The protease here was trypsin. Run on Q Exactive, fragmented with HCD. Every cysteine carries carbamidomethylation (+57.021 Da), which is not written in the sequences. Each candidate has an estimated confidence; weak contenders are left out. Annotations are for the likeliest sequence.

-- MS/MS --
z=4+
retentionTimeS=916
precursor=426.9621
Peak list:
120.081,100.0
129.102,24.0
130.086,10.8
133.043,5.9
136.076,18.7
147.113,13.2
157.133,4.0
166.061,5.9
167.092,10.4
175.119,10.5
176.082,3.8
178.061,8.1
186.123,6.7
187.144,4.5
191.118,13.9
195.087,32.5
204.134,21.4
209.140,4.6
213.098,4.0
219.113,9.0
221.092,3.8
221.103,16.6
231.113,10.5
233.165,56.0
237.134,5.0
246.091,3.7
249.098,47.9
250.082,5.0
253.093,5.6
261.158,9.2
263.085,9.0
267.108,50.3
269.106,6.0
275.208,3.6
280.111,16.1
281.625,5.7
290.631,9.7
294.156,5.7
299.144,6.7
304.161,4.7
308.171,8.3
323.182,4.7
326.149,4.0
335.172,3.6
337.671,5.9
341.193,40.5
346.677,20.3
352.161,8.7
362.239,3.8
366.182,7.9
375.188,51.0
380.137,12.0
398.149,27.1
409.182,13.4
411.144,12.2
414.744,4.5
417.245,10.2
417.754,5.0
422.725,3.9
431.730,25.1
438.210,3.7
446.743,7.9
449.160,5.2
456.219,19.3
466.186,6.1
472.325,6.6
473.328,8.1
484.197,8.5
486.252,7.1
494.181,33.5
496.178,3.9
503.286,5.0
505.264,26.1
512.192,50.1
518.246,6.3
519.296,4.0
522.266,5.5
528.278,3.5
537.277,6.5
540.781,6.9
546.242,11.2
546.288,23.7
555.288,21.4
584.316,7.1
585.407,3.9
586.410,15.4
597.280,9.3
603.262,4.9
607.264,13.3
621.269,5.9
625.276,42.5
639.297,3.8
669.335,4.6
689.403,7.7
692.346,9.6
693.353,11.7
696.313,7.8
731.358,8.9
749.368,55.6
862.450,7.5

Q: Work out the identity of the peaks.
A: Imm-F = 120.081; y1-H2O = 129.102; y1-NH3 = 130.086; y1 = 147.113; GH-CO internal = 167.092; y2-H2O = 186.123; AF-CO internal = 191.118; GH internal = 195.087; y2 = 204.134; HV-CO internal = 209.140; AF internal = 219.113; FI-CO internal = 233.165; HV internal = 237.134; MN internal = 246.091; b2-H2O = 249.098; DH internal = 253.093; FI internal = 261.158; b2 = 267.108; HM internal = 269.106; GHV internal = 294.156; IGH internal = 308.171; y3-H2O = 323.182; y6-H2O²⁺ = 337.671; y3 = 341.193; y6²⁺ = 346.677; HVD internal = 352.161; y7-H2O²⁺ = 366.182; y7²⁺ = 375.188; b3-H2O = 380.137; b3 = 398.149; GHVD internal = 409.182; y8-H2O²⁺ = 422.725; y8²⁺ = 431.730; y4-H2O = 438.210; y4 = 456.219; a4 = 484.197; b4-H2O = 494.181; y9²⁺ = 505.264; b4 = 512.192; y5-H2O = 537.277; y10²⁺ = 540.781; y5 = 555.288; a5 = 597.280; b5-H2O = 607.264; b5 = 625.276; y6 = 692.346; b6 = 696.313; y7-H2O = 731.358; y7 = 749.368; y8 = 862.450

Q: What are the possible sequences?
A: EHMNLAFIGHVDHGK (99%)